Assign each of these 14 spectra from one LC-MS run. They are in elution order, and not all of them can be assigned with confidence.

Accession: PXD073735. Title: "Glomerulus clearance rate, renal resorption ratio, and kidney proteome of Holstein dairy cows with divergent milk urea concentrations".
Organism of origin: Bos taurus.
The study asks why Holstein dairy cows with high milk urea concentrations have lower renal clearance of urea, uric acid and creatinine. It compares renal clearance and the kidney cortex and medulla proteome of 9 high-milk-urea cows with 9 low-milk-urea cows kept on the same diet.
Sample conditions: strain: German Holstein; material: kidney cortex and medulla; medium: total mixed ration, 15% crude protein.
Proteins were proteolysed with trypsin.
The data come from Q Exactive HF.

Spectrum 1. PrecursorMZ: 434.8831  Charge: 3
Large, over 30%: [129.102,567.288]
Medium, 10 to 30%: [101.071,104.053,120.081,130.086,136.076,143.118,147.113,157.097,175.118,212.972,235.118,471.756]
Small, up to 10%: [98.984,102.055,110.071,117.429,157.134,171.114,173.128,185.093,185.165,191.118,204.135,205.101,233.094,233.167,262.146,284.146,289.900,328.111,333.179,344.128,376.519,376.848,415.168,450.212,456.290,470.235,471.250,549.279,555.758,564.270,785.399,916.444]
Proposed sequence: GVQTMAFPHEGK as its M+1 isotope
Estimated probability: 99%
Mods: none
Theoretical neutral mass: 1300.6234 Da
Share of listed intensity explained: 69%
Source protein: Formiminotransferase cyclodeaminase N-terminal like (FTCDNL1, E1BL83)
Taxon: Bos taurus
Peaks accounted for: 101.071 imm Q, 102.055 imm E, 104.053 imm M, 110.071 imm H, 120.081 imm F, 129.102 a_2, 130.086 y_1-NH3, 147.113 y_1, 157.097 b_2, 204.135 y_2, 205.101 int(TM-CO), 233.094 int(TM), 235.118 int(PH), 284.146 y_5^2+, 333.179 y_3, 450.212 y_8-NH3^2+, 470.235 y_4, 549.279 y_5-H2O, 564.270 y_10-H2O^2+, 567.288 y_5, 785.399 y_7, 916.444 y_8

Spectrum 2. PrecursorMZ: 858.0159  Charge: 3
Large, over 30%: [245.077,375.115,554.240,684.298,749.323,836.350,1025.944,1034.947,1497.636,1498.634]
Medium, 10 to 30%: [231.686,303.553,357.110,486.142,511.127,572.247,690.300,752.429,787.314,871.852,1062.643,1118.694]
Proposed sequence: DGSDEPGTAAC(+71.04)PN(+0.98)GSFHC(+71.04)TNTGYK
Estimated probability: 45%
Other candidates: DGSDEPGTAAC(+71.04)PNGSFHC(+71.04)TN(+0.98)TGYK, probability 5%
Peaks accounted for for the first candidate: 245.077 int(DE), 357.110 b_4-H2O, 375.115 b_4, 486.142 b_5-H2O, 572.247 int(PGTAAC(+71.04)), 749.323 y_13^2+, 836.350 y_14^2+, 871.852 y_15^2+, 1025.944 y_19-H2O^2+, 1034.947 y_19^2+, 1497.636 y_13, 1498.634 y_13 isotope

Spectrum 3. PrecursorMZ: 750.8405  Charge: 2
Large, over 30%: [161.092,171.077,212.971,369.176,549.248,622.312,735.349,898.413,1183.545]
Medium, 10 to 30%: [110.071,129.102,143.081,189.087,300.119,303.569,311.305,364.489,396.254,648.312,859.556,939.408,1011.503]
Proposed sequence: STEN(+0.98)GIYSVSGEEK
Estimated probability: 90%
Mods: deamidation on N4
Theoretical neutral mass: 1499.6627 Da
Share of listed intensity explained: 63%
Source protein: Sodium- and chloride-dependent creatine transporter 1 (SLC6A8, O18875)
Taxon: Bos taurus
Peaks accounted for: 129.102 y_1-H2O, 161.092 a_2, 171.077 b_2-H2O, 189.087 b_2, 300.119 b_3-H2O, 549.248 y_5, 648.312 y_6, 735.349 y_7, 898.413 y_8, 1011.503 y_9, 1183.545 y_11

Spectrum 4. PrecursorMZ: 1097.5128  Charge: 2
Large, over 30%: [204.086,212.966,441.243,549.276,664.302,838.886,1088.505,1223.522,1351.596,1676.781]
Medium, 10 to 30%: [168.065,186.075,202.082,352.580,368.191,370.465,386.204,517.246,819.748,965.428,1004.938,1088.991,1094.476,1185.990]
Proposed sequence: ALSNMPVEKEESVDDTWSR as its M+1 isotope
Estimated probability: 99%
Mods: none
Theoretical neutral mass: 2192.0056 Da
Share of listed intensity explained: 67%
Source protein: Aminopeptidase (ENPEP, F1MEM5)
Taxon: Bos taurus
Peaks accounted for: 202.082 int(SN), 368.191 b_4-H2O, 386.204 b_4, 517.246 b_5, 549.276 y_4, 664.302 y_5, 838.886 y_14^2+, 965.428 y_8, 1004.938 y_17^2+, 1088.505 parent-NH3^2+, 1094.476 y_9, 1223.522 y_10, 1351.596 y_11, 1676.781 y_14

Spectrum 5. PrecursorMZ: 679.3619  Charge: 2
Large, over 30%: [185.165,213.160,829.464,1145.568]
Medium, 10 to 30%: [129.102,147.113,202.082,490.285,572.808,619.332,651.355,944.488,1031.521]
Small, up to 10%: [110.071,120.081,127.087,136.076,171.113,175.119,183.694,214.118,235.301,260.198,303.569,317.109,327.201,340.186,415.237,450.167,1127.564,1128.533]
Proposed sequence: IVNSDPIEE(+14.02)SIK
Estimated probability: 80%
Other candidates: IVNSDPIE(+14.02)ESIK, probability 5%
Source protein: Peroxisomal bifunctional enzyme (EHHADH, A0AAA9SND8)
Taxon: Bos taurus
Peaks accounted for for the first candidate: 129.102 y_1-H2O, 147.113 y_1, 185.165 a_2, 202.082 int(NS), 213.160 b_2, 214.118 int(VN), 260.198 y_2, 317.109 int(NSD), 327.201 b_3, 340.186 int(PIE), 415.237 y_7^2+, 490.285 y_4, 619.332 y_5, 829.464 y_7, 944.488 y_8, 1031.521 y_9, 1127.564 y_10-H2O, 1128.533 y_10-NH3, 1145.568 y_10

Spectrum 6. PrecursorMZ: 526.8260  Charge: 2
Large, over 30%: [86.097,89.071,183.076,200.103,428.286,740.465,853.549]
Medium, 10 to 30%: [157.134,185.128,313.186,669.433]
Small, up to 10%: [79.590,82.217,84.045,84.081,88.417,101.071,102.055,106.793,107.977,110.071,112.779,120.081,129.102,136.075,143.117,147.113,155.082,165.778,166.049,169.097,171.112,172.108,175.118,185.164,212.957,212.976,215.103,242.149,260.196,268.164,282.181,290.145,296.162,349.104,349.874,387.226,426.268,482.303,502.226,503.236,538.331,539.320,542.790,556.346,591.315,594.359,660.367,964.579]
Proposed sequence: AQIALQPALK
Estimated probability: 99%
Mods: none
Theoretical neutral mass: 1051.6390 Da
Share of listed intensity explained: 76%
Source protein: Superoxide dismutase [Mn], mitochondrial (SOD2, P41976)
Taxon: Bos taurus
Peaks accounted for: 84.045 imm Q-NH3, 84.081 imm K-NH3, 86.097 imm L/I, 101.071 imm Q, 129.102 y_1-H2O, 147.113 y_1, 157.134 int(IA-CO), 169.097 int(PA), 172.108 a_2, 183.076 b_2-NH3, 185.128 int(IA), 200.103 b_2, 242.149 int(QI), 260.196 y_2, 282.181 int(PAL), 296.162 b_3-NH3, 313.186 b_3, 426.268 int(QIAL), 428.286 y_4, 539.320 y_5-NH3, 556.346 y_5, 669.433 y_6, 740.465 y_7, 853.549 y_8, 964.579 y_9-NH3

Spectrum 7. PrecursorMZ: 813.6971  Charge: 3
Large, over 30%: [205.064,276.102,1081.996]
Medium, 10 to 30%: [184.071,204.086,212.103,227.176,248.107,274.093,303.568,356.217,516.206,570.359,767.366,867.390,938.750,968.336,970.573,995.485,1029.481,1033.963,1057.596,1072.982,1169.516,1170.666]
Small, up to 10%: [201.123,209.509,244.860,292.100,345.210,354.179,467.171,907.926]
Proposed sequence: M(+15.99)GAPGSGMAEYLFDKHTLGHSES as its M+1 isotope
Estimated probability: 90%
Mods: oxidation on M1
Theoretical neutral mass: 2437.0678 Da
Share of listed intensity explained: 58%
Peaks accounted for: 205.064 b_2, 212.103 b_3-CH4SO, 248.107 a_3, 276.102 b_3, 516.206 y_5, 767.366 y_13^2+, 867.390 y_8, 995.485 y_9, 1072.982 y_20-H2O^2+, 1081.996 y_20^2+

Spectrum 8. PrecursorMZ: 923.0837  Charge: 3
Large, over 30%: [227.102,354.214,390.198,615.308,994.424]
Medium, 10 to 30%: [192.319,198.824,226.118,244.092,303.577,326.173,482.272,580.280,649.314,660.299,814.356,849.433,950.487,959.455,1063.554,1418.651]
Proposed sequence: DTNKYEGWPEVVEMEGC(+71.04)IPQKQD as its M+1 isotope
Estimated probability: 90%
Mods: propionamide on C17
Theoretical neutral mass: 2765.2313 Da
Share of listed intensity explained: 67%
Source protein: Protein FAM3C (FAM3C, A5PKI3)
Taxon: Bos taurus
Peaks accounted for: 226.118 int(PQ), 227.102 int(PE), 244.092 y_2-H2O, 354.214 int(PQK), 390.198 y_3, 482.272 int(PQKQ), 615.308 y_5, 660.299 b_11^2+, 959.455 y_8, 994.424 b_8, 1418.651 b_12

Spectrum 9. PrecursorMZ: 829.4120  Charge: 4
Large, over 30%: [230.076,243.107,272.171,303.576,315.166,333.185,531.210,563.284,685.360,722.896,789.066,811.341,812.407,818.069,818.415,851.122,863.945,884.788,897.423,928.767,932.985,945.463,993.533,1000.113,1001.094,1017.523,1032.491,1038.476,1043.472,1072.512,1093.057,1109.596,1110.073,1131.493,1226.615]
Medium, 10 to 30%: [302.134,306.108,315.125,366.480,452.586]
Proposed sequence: NSSNQMTVSM(+15.99)ALGLHPWIANISDHQYLAAK as its M+1 isotope
Estimated probability: 80%
Other candidates: NSSNQM(+15.99)TVSMALGLHPWIANISDHQYLAAK as its M+1 isotope, probability 10%
Source protein: Carnosine dipeptidase 1 (CNDP1, F1MWP9)
Taxon: Bos taurus
Peaks accounted for for the first candidate: 306.108 int(SM(+15.99)A), 315.166 int(NIS), 531.210 b_5, 789.066 y_21^3+, 818.069 y_22^3+, 851.122 y_23^3+, 863.945 y_15^2+, 884.788 y_24^3+, 945.463 y_8, 1017.523 y_18^2+, 1032.491 y_9, 1109.596 y_20^2+, 1226.615 y_22^2+

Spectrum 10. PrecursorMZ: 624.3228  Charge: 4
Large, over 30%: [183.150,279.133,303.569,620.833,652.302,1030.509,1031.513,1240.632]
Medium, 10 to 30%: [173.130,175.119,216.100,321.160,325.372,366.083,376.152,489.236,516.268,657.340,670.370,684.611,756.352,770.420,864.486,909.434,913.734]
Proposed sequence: M(+15.99)LDLYSQISSVPIGYNHPALMK as its M+1 isotope
Estimated probability: 90%
Mods: oxidation on M1
Theoretical neutral mass: 2492.2444 Da
Share of listed intensity explained: 42%
Source protein: 4-aminobutyrate aminotransferase, mitochondrial (ABAT, F1MFB7)
Taxon: Bos taurus
Peaks accounted for: 376.152 b_3, 489.236 b_4, 620.833 y_11^2+, 652.302 b_5, 670.370 y_12^2+, 1030.509 y_9, 1031.513 y_9 isotope, 1240.632 y_11

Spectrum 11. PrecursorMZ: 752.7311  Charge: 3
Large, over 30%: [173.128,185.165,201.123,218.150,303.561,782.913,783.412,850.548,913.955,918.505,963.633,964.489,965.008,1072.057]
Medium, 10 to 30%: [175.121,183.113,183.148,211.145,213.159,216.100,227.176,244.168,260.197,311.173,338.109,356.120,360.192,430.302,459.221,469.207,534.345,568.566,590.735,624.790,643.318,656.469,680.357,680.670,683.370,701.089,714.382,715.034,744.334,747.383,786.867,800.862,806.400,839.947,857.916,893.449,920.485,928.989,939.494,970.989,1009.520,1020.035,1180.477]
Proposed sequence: ISQAEEEDQQLLGHLLLVAK, carrying a sodium ion in place of a proton (+21.982 Da) at an undetermined site
Estimated probability: 40%
Peaks accounted for: 173.128 a_2, 183.113 b_2-H2O, 201.123 b_2, 218.150 y_2, 311.173 b_3-H2O, 430.302 y_4, 656.469 y_6, 715.034 y_19^3+, 800.862 b_14^2+, 850.548 y_8, 913.955 b_16^2+, 920.485 y_16-NH3^2+, 928.989 y_16^2+, 963.633 y_9, 1020.035 b_18^2+, 1072.057 y_19^2+, 1180.477 b_10

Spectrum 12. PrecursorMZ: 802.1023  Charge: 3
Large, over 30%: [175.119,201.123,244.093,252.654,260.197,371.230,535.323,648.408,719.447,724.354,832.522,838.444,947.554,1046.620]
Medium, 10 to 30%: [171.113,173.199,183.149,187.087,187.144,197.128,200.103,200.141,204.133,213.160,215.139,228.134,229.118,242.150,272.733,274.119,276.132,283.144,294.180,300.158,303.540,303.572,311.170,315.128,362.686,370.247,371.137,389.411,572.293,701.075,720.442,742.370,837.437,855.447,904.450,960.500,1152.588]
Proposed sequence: QDAVNLTLIDSWVDIAIFQLK as its M+2 isotope
Estimated probability: 99%
Mods: none
Theoretical neutral mass: 2401.2893 Da
Share of listed intensity explained: 66%
Source protein: Aminoacyl tRNA synthase complex-interacting multifunctional protein 2 (AIMP2, Q0II26)
Taxon: Bos taurus
Peaks accounted for: 171.113 int(AV), 187.144 int(LT-CO), 197.128 int(LT-H2O), 200.141 int(NL-CO), 201.123 int(ID-CO), 215.139 int(LT), 228.134 int(NL), 229.118 int(ID), 242.150 int(QL), 244.093 b_2, 260.197 y_2, 274.119 int(SW), 276.132 int(FQ), 315.128 b_3, 370.247 y_3-H2O, 371.230 y_3-NH3, 535.323 y_4, 648.408 y_5, 719.447 y_6, 724.354 b_7-H2O, 742.370 b_7, 832.522 y_7, 837.437 b_8-H2O, 838.444 b_8-H2O isotope, 855.447 b_8, 947.554 y_8, 1046.620 y_9, 1152.588 b_11-H2O

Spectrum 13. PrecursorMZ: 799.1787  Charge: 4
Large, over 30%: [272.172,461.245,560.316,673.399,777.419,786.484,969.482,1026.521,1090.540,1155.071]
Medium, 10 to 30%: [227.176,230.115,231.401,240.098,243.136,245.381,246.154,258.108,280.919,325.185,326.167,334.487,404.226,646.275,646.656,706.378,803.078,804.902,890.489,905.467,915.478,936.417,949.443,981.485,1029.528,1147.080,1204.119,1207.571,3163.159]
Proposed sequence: VPGPVQQALQSAEM(+15.99)KLDEIEQVILVGGATR as its M+1 isotope
Estimated probability: 85%
Mods: oxidation on M14
Theoretical neutral mass: 3191.6860 Da
Share of listed intensity explained: 56%
Source protein: Hypoxia up-regulated protein 1 (HYOU1, A0A3Q1MJM1)
Taxon: Bos taurus
Peaks accounted for: 227.176 int(IL), 230.115 int(GAT), 240.098 int(EQ-H2O), 258.108 int(EQ), 325.185 int(PVQ), 404.226 y_4, 461.245 y_5, 560.316 y_6, 673.399 y_7, 706.378 b_7, 777.419 b_8, 786.484 y_8, 969.482 b_18^2+, 1090.540 b_20^2+, 1204.119 b_22^2+

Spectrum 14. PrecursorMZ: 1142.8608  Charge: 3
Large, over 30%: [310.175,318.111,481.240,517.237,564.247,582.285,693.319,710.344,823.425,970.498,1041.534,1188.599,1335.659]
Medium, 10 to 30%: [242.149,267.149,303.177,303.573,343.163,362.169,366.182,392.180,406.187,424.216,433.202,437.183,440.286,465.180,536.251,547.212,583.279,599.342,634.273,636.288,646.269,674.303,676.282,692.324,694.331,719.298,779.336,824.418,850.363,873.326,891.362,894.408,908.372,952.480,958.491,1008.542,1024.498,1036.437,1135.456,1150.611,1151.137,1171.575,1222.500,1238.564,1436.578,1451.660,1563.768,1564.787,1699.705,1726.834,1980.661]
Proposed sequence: AMDFVSQEQGEMTMLYDLFFAFLQTGNYK as its M+2 isotope
Estimated probability: 99%
Mods: none
Theoretical neutral mass: 3423.5502 Da
Share of listed intensity explained: 67%
Source protein: Leucine-rich PPR motif-containing protein, mitochondrial (LRPPRC, A0AAA9SR44)
Taxon: Bos taurus
Peaks accounted for: 242.149 int(LQ), 310.175 y_2, 318.111 b_3, 362.169 int(DFV), 366.182 int(FFA), 392.180 int(LYD), 424.216 y_3, 437.183 a_4, 465.180 b_4, 481.240 y_4, 536.251 a_5, 564.247 b_5, 582.285 y_5, 692.324 y_6-H2O, 693.319 y_6-NH3, 710.344 y_6, 779.336 b_7, 823.425 y_7, 891.362 b_8-NH3, 908.372 b_8, 952.480 y_8-H2O, 970.498 y_8, 1024.498 y_9-NH3, 1036.437 b_9, 1041.534 y_9, 1171.575 y_10-NH3, 1188.599 y_10, 1222.500 b_11, 1335.659 y_11, 1436.578 b_13-H2O, 1563.768 y_13, 1726.834 y_14